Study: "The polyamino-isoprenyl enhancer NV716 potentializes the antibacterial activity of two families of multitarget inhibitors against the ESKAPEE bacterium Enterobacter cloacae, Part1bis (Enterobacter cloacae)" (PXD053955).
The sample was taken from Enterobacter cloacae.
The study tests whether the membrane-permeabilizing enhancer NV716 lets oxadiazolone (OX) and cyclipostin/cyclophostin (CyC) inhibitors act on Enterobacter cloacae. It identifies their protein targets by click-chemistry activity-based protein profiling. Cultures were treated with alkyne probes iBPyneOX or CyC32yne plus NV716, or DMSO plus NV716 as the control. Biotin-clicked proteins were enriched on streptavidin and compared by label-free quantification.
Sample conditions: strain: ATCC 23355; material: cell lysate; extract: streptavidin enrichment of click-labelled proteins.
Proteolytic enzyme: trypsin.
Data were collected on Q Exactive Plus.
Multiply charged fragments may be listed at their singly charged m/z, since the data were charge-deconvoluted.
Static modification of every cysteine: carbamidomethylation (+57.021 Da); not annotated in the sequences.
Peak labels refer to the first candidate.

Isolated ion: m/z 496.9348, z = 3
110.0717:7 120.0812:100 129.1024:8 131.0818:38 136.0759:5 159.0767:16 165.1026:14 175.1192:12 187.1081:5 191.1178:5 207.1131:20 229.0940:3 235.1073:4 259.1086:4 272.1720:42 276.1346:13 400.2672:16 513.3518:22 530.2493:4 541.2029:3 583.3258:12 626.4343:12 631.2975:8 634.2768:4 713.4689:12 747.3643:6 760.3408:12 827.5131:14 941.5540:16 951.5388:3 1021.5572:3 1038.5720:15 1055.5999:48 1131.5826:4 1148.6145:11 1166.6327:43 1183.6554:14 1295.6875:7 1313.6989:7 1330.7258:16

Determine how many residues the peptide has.
13 residues.

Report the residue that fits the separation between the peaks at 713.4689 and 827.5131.
Observed 114.0442, residue mass 114.0429, matched to asparagine (N).

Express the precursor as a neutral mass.
It is 1487.783 Da, since (m/z − 1.00728) × 3 gives that value.

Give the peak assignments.
175.12 y1; 272.17 y2; 400.27 y3; 513.35 y4; 626.43 y5; 713.47 y6; 827.51 y7; 941.55 y8; 1055.60 y9; 1183.66 y10; 1330.73 y11; 159.08 b2; 1038.57 y9-17; 1166.63 y10-17; 583.33 y10-18^2; 1313.70 y11-17; 131.08 a2; 229.09 NN internal; 276.13 FQ internal; 120.08 F immonium

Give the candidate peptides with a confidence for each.
SAFQNNNSLLKPR [99%]

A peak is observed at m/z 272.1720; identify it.
m/z 272.1720 is assigned as y2, that is, the last 2 residues (PR), charge 1+.

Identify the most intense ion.
m/z 120.0812, ion F immonium, the immonium ion of phenylalanine.